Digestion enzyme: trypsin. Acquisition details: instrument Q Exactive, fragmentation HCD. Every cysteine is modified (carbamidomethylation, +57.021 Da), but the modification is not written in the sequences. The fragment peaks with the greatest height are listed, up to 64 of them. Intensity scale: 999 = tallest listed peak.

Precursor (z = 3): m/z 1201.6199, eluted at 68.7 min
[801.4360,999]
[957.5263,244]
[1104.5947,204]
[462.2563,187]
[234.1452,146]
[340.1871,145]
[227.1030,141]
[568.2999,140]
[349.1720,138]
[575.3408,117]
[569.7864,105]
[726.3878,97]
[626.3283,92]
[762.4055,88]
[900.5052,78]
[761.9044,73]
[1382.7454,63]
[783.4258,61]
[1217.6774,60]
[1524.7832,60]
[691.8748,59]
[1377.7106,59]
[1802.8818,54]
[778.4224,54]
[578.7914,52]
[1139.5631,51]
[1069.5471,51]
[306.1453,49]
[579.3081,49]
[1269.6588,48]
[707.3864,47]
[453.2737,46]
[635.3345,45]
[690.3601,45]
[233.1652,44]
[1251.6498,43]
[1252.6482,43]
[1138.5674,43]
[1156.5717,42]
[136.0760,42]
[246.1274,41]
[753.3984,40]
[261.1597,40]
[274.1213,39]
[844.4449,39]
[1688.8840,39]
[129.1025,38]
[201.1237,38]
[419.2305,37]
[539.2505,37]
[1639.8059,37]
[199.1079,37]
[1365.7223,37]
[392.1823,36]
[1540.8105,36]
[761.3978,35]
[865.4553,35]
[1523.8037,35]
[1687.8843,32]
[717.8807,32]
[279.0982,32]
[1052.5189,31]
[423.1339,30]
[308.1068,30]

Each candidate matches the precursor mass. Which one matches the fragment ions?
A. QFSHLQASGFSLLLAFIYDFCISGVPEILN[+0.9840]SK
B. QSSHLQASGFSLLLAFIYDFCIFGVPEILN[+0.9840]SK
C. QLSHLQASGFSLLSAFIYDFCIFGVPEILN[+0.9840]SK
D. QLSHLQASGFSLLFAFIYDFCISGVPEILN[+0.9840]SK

Final answer: C, QLSHLQASGFSLLSAFIYDFCIFGVPEILN[+0.9840]SK. b and y ions matched: 7 for A, 17 for B, 26 for C and 17 for D.

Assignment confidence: firm, 99%
Fragment annotation: 801.4360 is y(7); 957.5263 is y(9); 1104.5947 is y(10); 462.2563 is y(4); 234.1452 is y(2); 340.1871 is int. PEI; 227.1030 is int. PE; 568.2999 is int. PEILN[+0.9840]; 349.1720 is y(3); 575.3408 is y(5); 569.7864 is b(11)-H2O²⁺; 726.3878 is b(14)-H2O²⁺; 626.3283 is b(12)-H2O²⁺; 762.4055 is b(15)-H2O²⁺ 13C; 900.5052 is y(8); 761.9044 is b(15)-H2O²⁺; 1382.7454 is b(13); 783.4258 is y(7)-H2O; 1217.6774 is y(11); 1524.7832 is y(13); 691.8748 is b(13)²⁺; 1377.7106 is y(12); 1802.8818 is y(15); 778.4224 is b(7); 578.7914 is b(11)²⁺; 1139.5631 is b(11)-H2O 13C; 1069.5471 is b(10); 306.1453 is int. SAF; 1269.6588 is b(12); 707.3864 is b(6); 453.2737 is int. PEIL; 635.3345 is b(12)²⁺; 690.3601 is b(6)-NH3; 233.1652 is int. FI-CO; 1251.6498 is b(12)-H2O; 1252.6482 is b(12)-H2O 13C; 1138.5674 is b(11)-H2O; 1156.5717 is b(11); 136.0760 is imm(Y); 246.1274 is int. CI-CO; 261.1597 is int. FI; 274.1213 is int. CI; 844.4449 is b(16)²⁺; 1688.8840 is b(16) 13C; 129.1025 is y(1)-H2O; 201.1237 is int. LS; 419.2305 is int. LSAF; 539.2505 is int. FIYD; 1639.8059 is y(14); 199.1079 is int. PE-CO; 1365.7223 is b(13)-NH3; 392.1823 is int. IYD; 1540.8105 is b(15); 761.3978 is b(7)-NH3; 865.4553 is b(8); 1687.8843 is b(16); 279.0982 is int. YD; 1052.5189 is b(10)-NH3; 423.1339 is int. DFC; 308.1068 is int. FC